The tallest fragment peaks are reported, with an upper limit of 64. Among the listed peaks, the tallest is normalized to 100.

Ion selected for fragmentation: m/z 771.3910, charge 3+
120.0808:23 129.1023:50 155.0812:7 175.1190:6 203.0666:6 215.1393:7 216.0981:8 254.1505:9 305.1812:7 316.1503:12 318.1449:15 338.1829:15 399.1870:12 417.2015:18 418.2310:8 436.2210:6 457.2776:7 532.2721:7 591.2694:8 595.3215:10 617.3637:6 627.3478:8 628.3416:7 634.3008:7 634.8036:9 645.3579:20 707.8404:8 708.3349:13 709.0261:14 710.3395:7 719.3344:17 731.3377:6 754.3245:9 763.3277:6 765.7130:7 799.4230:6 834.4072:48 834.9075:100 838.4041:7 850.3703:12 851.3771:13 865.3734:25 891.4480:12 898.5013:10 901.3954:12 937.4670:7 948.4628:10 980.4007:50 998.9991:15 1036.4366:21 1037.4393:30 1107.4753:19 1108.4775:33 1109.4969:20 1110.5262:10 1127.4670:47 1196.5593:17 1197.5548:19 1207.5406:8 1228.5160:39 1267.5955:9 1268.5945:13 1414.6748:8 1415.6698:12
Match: STKTNIPGVFASGDVQDKEYR
How sure: 99%
Modified residues: none | Error: +2.9 ppm | Intensity explained: 31% | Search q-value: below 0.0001 | Protein match: Thioredoxin reductase (Celly_2496, F0RI32) | Precursor neutral mass: 2311.151 Da
Fragment ions:
| m/z | ion |
|---|---|
| 120.08 | imm(F) |
| 175.12 | y1 |
| 216.10 | internal ASG |
| 254.15 | internal PGV |
| 338.18 | y2 |
| 418.23 | b4 |
| 457.28 | internal KTNI |
| 532.27 | b5 |
| 595.32 | y4 |
| 617.36 | a6 |
| 627.35 | b6-H2O |
| 634.30 | y11++ |
| 634.80 | y11++ iso1 |
| 645.36 | b6 |
| 707.84 | y12++ |
| 710.34 | y5 |
| 765.71 | prec-NH3+++ |
| 799.42 | b8 |
| 834.41 | y15++ |
| 838.40 | y6 |
| 898.50 | b9 |
| 937.47 | y7 |
| 1196.56 | y10 |
| 1197.55 | y10 iso1 |
| 1267.60 | y11 |
| 1268.59 | y11 iso1 |
| 1414.67 | y12 |
| 1415.67 | y12 iso1 |
Further peaks fit a co-eluting peptide: FSTVAGEMGAADTER/2 at m/z 771.35, with y7 719.33, y8 850.37, y10 1036.44, y11 1107.48

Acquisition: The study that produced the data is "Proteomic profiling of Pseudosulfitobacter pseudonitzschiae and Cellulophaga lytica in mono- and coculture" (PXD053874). Species listed for the study: Cellulophaga lytica and Pseudosulfitobacter pseudonitzschiae. Digest: trypsin. Fragment spectra were generated by HCD and measured on Orbitrap Exploris 480.